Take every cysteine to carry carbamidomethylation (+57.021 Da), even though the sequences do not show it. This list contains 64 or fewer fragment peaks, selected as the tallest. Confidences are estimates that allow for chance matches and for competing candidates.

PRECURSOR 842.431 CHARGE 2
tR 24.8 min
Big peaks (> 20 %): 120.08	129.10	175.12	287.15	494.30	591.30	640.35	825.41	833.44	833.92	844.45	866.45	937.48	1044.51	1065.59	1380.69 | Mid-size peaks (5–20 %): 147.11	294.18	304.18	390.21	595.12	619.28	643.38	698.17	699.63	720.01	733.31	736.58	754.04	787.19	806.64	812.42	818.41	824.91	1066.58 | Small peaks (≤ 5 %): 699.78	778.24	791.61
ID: FRGEEKAPEHLGASR
Reliability: 99%
Explained intensity: 53% | Cleavages seen: 8 of 14 | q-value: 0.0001 | Protein: Guanosine nucleotide diphosphate dissociation inhibitor 2 (GDI2, O24653) | Protein positions: 55-69 | Protein's organism: Arabidopsis thaliana | Observed mass: 1682.847 Da | Stretches of unproven order: F1-R2, G3-E5, P8-E9, G12-S14
Annotated peaks: 120.08 = imm F; 175.12 = y1; 287.15 = b2-NH3; 304.18 = b2; 390.21 = y4; 591.30 = b10++; 619.28 = b5; 640.35 = y6; 818.41 = b7; 833.44 = precursor-H2O++; 833.92 = precursor-NH3++; 866.45 = y8; 937.48 = y9; 1044.51 = b9; 1065.59 = y10; 1380.69 = y13

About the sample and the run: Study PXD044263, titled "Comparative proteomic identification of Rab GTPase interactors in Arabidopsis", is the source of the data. Sample source (organism): Arabidopsis thaliana. Recorded for this sample: strain: Col-0; material: roots; treatment: naphthyl acetic acid; dose: 5 µM; time: 3 days after treatment (17 days growth); medium: 0.3x Murashige and Skoog, 1% sucrose, liquid; extract: anti-GFP co-immunoprecipitation of crosslinked microsomes. Enzyme used for proteolysis: trypsin. Acquired on Q Exactive.